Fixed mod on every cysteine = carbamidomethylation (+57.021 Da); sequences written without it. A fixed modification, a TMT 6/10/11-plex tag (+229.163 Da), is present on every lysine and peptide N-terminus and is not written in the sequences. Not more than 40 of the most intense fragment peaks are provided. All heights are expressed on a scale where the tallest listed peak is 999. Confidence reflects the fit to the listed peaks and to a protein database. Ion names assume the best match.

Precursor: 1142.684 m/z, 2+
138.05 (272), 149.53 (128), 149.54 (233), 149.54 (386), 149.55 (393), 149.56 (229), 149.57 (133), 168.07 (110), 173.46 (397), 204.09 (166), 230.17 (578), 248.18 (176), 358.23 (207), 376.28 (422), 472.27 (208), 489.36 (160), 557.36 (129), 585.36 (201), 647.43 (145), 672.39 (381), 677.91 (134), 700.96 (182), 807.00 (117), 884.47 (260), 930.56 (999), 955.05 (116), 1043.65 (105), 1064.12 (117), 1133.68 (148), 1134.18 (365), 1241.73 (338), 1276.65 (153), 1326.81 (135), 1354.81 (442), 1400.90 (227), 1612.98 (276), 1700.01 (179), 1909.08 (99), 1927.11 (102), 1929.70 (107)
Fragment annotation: 376.28 y1+ +K, 489.36 y2+ +L, 647.43 y4+ +SA, 930.56 y6+ +PW, 1043.65 y7+ +I, 1400.90 y8+ +K, 700.96 y8++, 1612.98 y10+ +PD, 807.00 y10++, 1700.01 y11+ +S, 358.23 b1+ +Q, 472.27 b2+ +N, 585.36 b3+ +I, 672.39 b4+ +S, 884.47 b6+ +PD, 1241.73 b7+ +K, 1354.81 b8+ +I, 677.91 b8++, 1909.08 b13+, 955.05 b13++, 557.36 a3+, 1326.81 a8+, 1133.68 parent-H2O++, 1134.18 parent-NH3++, 230.17 cleaved tag
Call: QNISPDKIPWSALK [very strong]
Molecular formula: C97[13C]12H177N22[15N]3O27
Calculated monoisotopic mass: 2283.3559 Da
Intensity explained: 68%
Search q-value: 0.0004
From protein: Cytoplasmic dynein 1 heavy chain 1 (DYNC1H1, Q14204)
Position in protein: 4231-4244
Measured neutral mass: 2283.353 Da

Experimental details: Material from Homo sapiens was analysed. Experimental condition: material: sperm from semen; clinical group: normal. The peptides come from proteins digested with trypsin. Instrument = Orbitrap Fusion; fragmentation = HCD.